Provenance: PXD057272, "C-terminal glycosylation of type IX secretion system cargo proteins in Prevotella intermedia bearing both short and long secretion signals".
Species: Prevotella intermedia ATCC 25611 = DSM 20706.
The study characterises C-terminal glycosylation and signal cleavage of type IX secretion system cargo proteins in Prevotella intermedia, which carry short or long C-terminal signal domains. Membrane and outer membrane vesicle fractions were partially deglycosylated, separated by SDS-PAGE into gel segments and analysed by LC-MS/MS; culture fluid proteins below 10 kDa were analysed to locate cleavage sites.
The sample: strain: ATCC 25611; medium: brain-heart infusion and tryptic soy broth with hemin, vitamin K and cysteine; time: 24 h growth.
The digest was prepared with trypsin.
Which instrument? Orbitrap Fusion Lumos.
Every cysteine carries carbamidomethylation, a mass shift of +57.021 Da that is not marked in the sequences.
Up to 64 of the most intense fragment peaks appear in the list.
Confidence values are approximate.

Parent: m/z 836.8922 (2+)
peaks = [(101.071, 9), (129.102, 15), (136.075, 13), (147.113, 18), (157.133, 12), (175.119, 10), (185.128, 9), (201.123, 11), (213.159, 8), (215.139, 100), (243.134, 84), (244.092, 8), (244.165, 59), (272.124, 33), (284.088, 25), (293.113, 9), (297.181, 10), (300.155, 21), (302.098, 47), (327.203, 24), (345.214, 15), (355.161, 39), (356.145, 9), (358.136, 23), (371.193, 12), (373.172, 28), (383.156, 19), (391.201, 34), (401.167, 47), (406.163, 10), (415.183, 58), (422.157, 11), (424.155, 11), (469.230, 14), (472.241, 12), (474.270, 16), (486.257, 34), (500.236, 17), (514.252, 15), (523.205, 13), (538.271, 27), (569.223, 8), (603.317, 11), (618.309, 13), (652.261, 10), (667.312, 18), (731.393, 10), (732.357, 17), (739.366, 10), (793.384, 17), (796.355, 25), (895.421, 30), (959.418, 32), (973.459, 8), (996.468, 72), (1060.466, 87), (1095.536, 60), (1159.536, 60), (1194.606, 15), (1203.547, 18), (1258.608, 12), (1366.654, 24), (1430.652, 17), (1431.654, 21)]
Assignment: IEGDVVTYEEFM[Oxidation]PK 99%
Molecular formula: C75H113N15O26S
Matched intensity: 79%
Cleavages seen: 12 of 13
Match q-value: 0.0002
Neutral mass: 1671.770 Da
Specificity: one end was not made by the enzyme
Matched peaks:
129.102	y_1-H2O
136.075	immonium Y
147.113	y_1
201.123	int. VT
215.139	a_2
243.134	b_2
244.165	y_2
272.124	int. GDV
284.088	int. EGD-H2O
293.113	int. YE
300.155	b_3
302.098	int. EGD
327.203	y_3-CH4SO
371.193	int. GDVV
391.201	y_3
401.167	int. EGDV
406.163	int. EEF
415.183	b_4
422.157	int. YEE
424.155	int. EFM[Oxidation]
474.270	y_4-CH4SO
486.257	a_5
514.252	b_5
523.205	int. TYEE
538.271	y_4
569.223	int. YEEF
603.317	y_5-CH4SO
667.312	y_5
732.357	y_6-CH4SO
796.355	y_6
895.421	y_7-CH4SO
959.418	y_7
996.468	y_8-CH4SO
1060.466	y_8
1095.536	y_9-CH4SO
1159.536	y_9
1194.606	y_10-CH4SO
1258.608	y_10
1366.654	y_12-CH4SO
1430.652	y_12
1431.654	y_12 isotope